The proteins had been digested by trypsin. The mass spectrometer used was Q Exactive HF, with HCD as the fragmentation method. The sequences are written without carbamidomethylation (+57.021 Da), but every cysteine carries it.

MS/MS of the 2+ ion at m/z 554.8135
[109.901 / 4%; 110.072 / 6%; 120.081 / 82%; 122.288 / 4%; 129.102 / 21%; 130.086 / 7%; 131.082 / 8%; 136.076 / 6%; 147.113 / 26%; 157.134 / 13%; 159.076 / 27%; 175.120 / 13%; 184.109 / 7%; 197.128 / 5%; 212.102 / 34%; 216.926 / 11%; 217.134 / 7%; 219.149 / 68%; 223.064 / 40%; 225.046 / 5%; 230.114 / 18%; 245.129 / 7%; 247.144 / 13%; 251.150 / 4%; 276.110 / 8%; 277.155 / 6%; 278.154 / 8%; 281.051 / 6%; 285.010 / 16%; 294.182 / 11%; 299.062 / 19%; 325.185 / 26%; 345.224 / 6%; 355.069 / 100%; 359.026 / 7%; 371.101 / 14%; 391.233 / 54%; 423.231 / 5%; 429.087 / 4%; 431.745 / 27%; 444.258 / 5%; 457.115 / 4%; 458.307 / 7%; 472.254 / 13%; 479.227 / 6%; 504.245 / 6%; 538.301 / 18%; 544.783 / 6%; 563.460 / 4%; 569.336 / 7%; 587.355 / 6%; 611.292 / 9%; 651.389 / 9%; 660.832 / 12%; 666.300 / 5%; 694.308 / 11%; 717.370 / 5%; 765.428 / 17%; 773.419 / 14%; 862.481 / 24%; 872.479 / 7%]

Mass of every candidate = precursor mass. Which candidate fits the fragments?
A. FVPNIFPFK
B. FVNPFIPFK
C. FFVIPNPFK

The answer is FVPNIFPFK, option A. For the b and y ions, the match counts are 9 for A, 7 for B and 3 for C.

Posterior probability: 0.99
Fragment assignments: 120.081 = immonium F, 129.102 = y1-H2O, 130.086 = y1-NH3, 147.113 = y1, 219.149 = a2, 247.144 = b2, 277.155 = y2-NH3, 294.182 = y2, 325.185 = internal PNI, 391.233 = y3, 423.231 = y7-NH3++, 431.745 = y7++, 472.254 = internal PNIF, 538.301 = y4, 651.389 = y5, 765.428 = y6, 862.481 = y7